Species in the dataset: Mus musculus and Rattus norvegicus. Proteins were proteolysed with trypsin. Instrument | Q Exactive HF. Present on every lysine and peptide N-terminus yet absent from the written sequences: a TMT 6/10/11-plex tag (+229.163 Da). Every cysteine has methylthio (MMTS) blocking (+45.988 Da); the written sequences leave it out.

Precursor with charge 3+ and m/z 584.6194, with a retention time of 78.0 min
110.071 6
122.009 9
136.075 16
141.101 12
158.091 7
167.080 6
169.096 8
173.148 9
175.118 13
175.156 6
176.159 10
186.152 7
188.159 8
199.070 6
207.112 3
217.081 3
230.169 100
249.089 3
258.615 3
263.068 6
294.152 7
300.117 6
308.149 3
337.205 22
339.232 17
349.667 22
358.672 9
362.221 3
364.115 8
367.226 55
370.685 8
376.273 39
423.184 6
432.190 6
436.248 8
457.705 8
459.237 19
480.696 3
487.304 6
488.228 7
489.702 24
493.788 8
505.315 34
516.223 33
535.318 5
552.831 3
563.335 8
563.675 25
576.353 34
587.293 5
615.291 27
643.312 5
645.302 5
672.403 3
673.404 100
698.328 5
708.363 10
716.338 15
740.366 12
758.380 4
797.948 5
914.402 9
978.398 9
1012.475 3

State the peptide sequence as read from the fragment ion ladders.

The precursor, m/z 584.6194 with charge state 3+, has neutral mass 1750.836 Da.

Starting from water plus a proton (19.018), the y series reads from the C-terminus:
y1 376.273: +357.255 = K(+229.16)
y2 505.315: +129.042 = E
y3 576.353: +71.038 = A
y4 673.404: +97.051 = P
From the final y ion to the full peptide (MH+): 1078.44 = an unresolved gap

b-ion ladder, read starting at the N-terminus, from a single proton (1.007):
b1 367.226: +366.219 = H with the terminal +229.16
b2 516.223: +148.997 = C(+45.99)
b3 615.291: +99.068 = V
b4 716.338: +101.047 = T
b6 978.398: +262.060 = a gap, perhaps D + M(+15.99)

Joining the ladders at b 978.398 and y 673.404: 101.05 = T

These steps get as far as HCVT<gap 262.060>TPAEK, leaving the gaps open.

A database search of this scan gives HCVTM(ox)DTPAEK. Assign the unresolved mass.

M(ox)D accounts for the 262.060 gap (calc. 262.062).
The peptide's calculated mass is 1750.846 Da.

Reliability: 99%
Annotation: 376.273 -> y1 | 505.315 -> y2 | 576.353 -> y3 | 673.404 -> y4 | 337.205 -> y4++ | 367.226 -> b1 | 516.223 -> b2 | 258.615 -> b2++ | 615.291 -> b3 | 308.149 -> b3++ | 716.338 -> b4 | 358.672 -> b4++ | 432.190 -> b5++ | 978.398 -> b6 | 489.702 -> b6++ | 487.304 -> y2-H2O | 698.328 -> b4-H2O | 349.667 -> b4-H2O++ | 423.184 -> b5-H2O++ | 914.402 -> b6-CH4SO | 480.696 -> b6-H2O++ | 339.232 -> a1 | 488.228 -> a2 | 587.293 -> a3 | 141.101 -> int(PA-CO) | 169.096 -> int(PA) | 199.070 -> int(DT-H2O) | 217.081 -> int(DT) | 249.089 -> int(TM(ox)) | 263.068 -> int(M(ox)D) | 364.115 -> int(TM(ox)D) | 110.071 -> Imm-H | 230.169 -> cleaved tag